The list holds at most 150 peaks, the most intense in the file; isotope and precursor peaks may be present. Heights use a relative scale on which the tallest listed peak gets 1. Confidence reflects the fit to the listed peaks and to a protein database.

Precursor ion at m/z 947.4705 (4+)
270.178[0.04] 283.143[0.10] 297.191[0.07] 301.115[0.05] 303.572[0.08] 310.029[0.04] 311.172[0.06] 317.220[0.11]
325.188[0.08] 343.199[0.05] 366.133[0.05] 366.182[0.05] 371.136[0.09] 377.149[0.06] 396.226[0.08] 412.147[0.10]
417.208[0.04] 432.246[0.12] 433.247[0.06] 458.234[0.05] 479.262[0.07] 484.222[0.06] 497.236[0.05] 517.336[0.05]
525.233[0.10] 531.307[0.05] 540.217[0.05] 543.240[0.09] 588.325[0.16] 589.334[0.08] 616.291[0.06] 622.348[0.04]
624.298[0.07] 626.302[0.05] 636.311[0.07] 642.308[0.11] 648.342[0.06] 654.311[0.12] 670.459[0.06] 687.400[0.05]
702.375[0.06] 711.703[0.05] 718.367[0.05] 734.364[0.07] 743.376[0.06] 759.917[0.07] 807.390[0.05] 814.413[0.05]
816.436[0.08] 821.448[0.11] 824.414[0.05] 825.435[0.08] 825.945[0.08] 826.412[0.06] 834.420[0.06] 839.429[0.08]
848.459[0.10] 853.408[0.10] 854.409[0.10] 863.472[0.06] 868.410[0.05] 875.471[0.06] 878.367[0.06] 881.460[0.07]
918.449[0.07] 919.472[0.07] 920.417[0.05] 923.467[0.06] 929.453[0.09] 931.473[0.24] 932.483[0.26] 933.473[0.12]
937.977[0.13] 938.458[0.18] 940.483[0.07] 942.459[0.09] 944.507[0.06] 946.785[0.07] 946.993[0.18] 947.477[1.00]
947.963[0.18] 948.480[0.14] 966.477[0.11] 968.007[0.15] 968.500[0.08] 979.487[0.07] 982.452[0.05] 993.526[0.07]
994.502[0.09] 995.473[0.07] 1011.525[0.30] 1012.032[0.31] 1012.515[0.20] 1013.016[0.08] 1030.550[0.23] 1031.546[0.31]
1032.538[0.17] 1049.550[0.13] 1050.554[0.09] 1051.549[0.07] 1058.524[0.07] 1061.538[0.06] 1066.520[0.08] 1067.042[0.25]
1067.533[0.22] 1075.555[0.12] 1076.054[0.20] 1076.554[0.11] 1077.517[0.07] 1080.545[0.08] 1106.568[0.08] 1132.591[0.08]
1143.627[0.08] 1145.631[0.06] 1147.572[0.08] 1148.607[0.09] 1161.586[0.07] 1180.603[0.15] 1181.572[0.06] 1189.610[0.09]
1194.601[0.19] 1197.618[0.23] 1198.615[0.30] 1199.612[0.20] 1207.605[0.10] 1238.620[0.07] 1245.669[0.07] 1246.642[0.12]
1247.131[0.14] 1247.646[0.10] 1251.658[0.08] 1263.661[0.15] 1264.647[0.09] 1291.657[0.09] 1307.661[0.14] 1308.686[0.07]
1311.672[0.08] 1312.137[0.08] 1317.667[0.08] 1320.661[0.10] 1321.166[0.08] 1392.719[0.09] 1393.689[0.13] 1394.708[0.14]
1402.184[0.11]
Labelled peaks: 317.22: y3, 517.34: y5, 396.23: y7++, 1080.55: y10, 1194.60: y11, 825.44: y15++, 968.01: y18++, 1011.53: y19++, 1075.56: y20++, 1189.61: y22++, 1320.66: y24++, 1402.18: y25++, 543.24: b5, 642.31: b6, 1147.57: b11, 702.38: y13-NH3++, 816.44: y15-H2O++, 1067.04: y20-NH3++, 1180.60: y22-H2O++, 1238.62: y23-NH3++, 1312.14: y24-NH3++, 1393.69: y25-NH3++, 412.15: b4-H2O, 525.23: b5-H2O, 624.30: b6-H2O, 853.41: b9-H2O, 966.48: b10-H2O, 270.18: internal IVG, 301.12: internal GDQ, 325.19: internal TQL-H2O, 343.20: internal TQL, 854.41: b9-H2O isotope, 1012.03: y19++ isotope, 1076.05: y20++ isotope, 1076.55: y20++ 2nd isotope, 1321.17: y24++ isotope
Suggested sequence: EGDQIVGATIYFDN[Deamidated]LQSGEVTQLLNTMGHHTVGLK
Assignment confidence: 0.45
Other candidates: EGDQIVGATIYFDNLQ[Deamidated]SGEVTQLLNTMGHHTVGLK (0.40)
Localization is not certain.
Source protein: AHNAK nucleoprotein (AHNAK, A0A3Q1NE82) | Species: Bos taurus | Neutral mass: 3785.853 Da

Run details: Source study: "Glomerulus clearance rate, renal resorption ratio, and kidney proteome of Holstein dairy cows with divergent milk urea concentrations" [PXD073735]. The origin of the sample is Bos taurus. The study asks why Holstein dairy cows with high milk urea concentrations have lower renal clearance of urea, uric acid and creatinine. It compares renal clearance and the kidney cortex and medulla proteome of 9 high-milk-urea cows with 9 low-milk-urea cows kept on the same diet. Sample conditions: strain: German Holstein; material: kidney cortex and medulla; medium: total mixed ration, 15% crude protein. The digest was prepared with trypsin. Instrument of acquisition: Q Exactive HF.